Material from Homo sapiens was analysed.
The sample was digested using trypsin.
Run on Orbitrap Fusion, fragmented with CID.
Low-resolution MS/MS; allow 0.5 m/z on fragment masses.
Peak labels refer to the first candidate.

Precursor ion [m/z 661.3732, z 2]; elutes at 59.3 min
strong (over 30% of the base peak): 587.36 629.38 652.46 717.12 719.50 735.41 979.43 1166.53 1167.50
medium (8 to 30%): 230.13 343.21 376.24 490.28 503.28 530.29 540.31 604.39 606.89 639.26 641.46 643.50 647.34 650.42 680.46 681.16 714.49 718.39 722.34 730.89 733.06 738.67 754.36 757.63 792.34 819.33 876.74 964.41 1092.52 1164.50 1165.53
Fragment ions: [(376.24, "y1+"), (530.29, "y3+"), (587.36, "y4+"), (718.39, "y5+"), (819.33, "y6+"), (979.43, "y7+"), (490.28, "y7++"), (343.21, "b1+"), (503.28, "b2+"), (604.39, "b3+"), (735.41, "b4+"), (792.34, "b5+"), (652.46, "precursor-H2O++")]
Candidate: [+229.1629]-LC[+57.0215]TMGPGK[+229.1629] 99%
Modifications: a TMT 6/10/11-plex tag on the N-terminus, carbamidomethylation on C2 and a TMT 6/10/11-plex tag on K8
Protein: cGMP-dependent protein kinase 1 (PRKG1, Q13976)
Measured neutral mass: 1320.732 Da